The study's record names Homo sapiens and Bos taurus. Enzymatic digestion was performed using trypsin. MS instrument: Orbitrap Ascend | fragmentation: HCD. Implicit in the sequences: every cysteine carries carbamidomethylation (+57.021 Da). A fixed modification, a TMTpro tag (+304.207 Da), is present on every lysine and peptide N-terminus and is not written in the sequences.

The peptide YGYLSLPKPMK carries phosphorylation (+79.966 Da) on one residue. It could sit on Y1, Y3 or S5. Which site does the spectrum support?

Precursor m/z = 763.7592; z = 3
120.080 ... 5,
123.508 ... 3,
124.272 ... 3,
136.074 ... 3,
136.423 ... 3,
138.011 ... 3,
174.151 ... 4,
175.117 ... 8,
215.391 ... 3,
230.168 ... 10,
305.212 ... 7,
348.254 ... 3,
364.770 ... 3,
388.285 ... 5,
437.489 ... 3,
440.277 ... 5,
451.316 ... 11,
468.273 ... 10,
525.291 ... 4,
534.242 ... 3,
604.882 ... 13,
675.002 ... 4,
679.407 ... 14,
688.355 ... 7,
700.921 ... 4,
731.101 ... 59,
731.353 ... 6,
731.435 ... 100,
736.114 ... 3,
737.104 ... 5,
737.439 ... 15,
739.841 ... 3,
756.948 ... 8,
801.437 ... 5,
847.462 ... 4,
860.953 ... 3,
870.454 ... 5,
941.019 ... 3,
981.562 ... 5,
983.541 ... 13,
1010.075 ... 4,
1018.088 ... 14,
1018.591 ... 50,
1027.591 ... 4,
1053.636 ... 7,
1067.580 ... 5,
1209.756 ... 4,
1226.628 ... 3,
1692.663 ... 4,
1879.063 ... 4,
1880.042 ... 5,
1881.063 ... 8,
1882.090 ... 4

YGYLS(ph)LPKPMK, modified at S5. The site that agrees with b3 at 688.355 and b4 at 801.437 is S5 and not Y3. ion(s): b1 at 468.273, b3 at 688.355 and b4 at 801.437 | fits: S5 | does not fit: Y1.

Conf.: high
Annotated peaks:
731.44: precursor-H3PO4+++ M+1
731.10: precursor-H3PO4+++
679.41: y3
604.88: y5++
983.54: b6-H3PO4
451.32: y1
468.27: b1
756.95: b8-H3PO4++
305.21: tag ion
688.36: b3
801.44: b4
870.45: b5-H3PO4
440.28: a1
525.29: b2
136.07: imm. Y